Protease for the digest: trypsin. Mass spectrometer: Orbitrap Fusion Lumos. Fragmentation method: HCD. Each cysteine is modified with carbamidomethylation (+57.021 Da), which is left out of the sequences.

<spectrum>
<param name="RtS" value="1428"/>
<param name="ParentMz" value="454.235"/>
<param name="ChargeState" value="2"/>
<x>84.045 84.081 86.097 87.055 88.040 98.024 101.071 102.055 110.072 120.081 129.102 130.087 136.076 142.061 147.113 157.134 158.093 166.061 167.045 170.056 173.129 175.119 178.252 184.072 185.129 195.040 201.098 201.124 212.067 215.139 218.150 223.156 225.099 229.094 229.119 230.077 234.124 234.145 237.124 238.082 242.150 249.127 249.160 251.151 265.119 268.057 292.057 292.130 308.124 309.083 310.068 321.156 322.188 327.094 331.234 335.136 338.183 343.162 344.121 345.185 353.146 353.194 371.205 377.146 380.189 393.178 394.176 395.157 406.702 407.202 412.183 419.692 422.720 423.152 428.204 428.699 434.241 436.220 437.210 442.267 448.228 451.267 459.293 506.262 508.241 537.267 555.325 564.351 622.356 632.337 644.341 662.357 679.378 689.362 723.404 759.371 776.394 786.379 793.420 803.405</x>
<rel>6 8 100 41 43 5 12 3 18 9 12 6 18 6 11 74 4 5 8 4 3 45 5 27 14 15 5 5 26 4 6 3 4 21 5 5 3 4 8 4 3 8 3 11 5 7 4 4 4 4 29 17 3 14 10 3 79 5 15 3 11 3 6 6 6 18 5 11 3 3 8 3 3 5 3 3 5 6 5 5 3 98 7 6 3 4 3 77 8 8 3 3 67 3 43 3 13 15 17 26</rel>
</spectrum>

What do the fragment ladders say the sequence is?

For precursor m/z 454.235 and charge 2+: neutral mass 906.455 Da.

In the y series, reading runs from the C-terminus and begins at water plus a proton (19.018):
y1 175.119: +156.101 = R
y2 338.183: +163.064 = Y
y3 451.267: +113.084 = L/I
y4 564.351: +113.084 = L/I
y5 679.378: +115.027 = D
y6 793.420: +114.042 = N
Final y -> MH+: 114.04 = N

b ions, from the N-terminus, starting at a proton (1.007):
b2 229.094: +228.087 = a gap consistent with M + P, or N + N
b3 344.121: +115.027 = D

This spectrum was matched to NNDLLYR, which has a computed mass of 906.456 Da. Telling L from I takes more than these masses.

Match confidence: firm, 99%
Assignments: 86.097 [imm L/I] | 87.055 [a(1)+] | 88.040 [imm D] | 136.076 [imm Y] | 158.093 [y(1)-NH3+] | 175.119 [y(1)+] | 201.098 [a(2)+] | 201.124 [internal-DL-CO] | 212.067 [b(2)-NH3+] | 229.094 [b(2)+] | 229.119 [internal-DL] | 230.077 [internal-ND] | 321.156 [y(2)-NH3+] | 327.094 [b(3)-NH3+] | 338.183 [y(2)+] | 343.162 [internal-NDL] | 344.121 [b(3)+] | 434.241 [y(3)-NH3+] | 451.267 [y(3)+] | 564.351 [y(4)+] | 662.357 [y(5)-NH3+] | 679.378 [y(5)+] | 776.394 [y(6)-NH3+] | 793.420 [y(6)+]